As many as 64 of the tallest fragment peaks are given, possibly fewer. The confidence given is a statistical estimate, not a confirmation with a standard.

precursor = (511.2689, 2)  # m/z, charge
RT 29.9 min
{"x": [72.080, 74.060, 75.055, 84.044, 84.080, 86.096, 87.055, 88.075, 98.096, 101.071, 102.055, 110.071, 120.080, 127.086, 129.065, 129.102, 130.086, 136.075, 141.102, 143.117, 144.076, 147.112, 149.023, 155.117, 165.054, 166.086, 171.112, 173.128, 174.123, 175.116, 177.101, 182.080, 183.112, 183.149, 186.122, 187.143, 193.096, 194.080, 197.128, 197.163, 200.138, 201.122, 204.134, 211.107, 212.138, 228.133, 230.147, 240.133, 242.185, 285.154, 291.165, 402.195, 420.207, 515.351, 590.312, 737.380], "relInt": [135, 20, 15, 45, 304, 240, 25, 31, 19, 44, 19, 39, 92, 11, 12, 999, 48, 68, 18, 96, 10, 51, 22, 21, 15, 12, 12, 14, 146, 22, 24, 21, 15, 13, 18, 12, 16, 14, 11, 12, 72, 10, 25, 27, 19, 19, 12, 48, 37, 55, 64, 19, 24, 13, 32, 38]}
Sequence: [Carbamidomethyl]-VQFGIESGK, probability 75%
Fragment matches:
mz,ion
72.080,Imm-V
84.044,Imm-E-H2O
84.080,Imm-K-NH3
86.096,Imm-L/I
101.071,Imm-Q
102.055,Imm-E
120.080,Imm-F
129.102,a1
130.086,y1-NH3
143.117,int(GI-CO)
147.112,y1
171.112,int(GI)
186.122,y2-H2O
204.134,y2
285.154,b2
291.165,y3
402.195,y4-H2O
420.207,y4
590.312,y6
737.380,y7

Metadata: The protease here was trypsin. Fragmentation by HCD.